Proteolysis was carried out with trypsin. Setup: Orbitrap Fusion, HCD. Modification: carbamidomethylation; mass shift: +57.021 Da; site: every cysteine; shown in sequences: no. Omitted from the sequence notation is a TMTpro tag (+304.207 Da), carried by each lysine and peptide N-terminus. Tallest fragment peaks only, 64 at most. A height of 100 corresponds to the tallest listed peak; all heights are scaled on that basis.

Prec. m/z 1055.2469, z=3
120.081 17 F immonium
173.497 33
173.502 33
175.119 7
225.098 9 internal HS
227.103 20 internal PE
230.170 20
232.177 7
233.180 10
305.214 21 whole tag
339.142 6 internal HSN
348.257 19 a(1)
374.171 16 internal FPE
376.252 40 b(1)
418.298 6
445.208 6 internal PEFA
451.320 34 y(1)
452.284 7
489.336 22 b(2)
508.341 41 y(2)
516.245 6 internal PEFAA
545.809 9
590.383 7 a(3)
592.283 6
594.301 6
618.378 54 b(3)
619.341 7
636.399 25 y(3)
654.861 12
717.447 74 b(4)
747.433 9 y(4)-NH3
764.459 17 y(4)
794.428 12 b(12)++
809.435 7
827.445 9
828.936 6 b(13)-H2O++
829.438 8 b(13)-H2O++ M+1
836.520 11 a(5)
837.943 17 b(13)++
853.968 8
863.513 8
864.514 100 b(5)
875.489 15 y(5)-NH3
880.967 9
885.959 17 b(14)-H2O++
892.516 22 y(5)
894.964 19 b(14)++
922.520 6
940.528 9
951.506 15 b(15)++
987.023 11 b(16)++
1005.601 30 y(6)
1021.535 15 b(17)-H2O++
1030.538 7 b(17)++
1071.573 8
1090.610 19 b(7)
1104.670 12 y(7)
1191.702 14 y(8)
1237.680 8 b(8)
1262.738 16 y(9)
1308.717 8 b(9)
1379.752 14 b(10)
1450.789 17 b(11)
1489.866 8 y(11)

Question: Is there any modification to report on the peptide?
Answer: No, none.

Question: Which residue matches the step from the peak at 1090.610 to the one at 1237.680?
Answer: The match is phenylalanine (F): gap 147.070, residue mass 147.068.

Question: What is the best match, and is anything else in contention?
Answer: {"ALEVFPEFAAAHSNLASVLQQQGK": "99%"}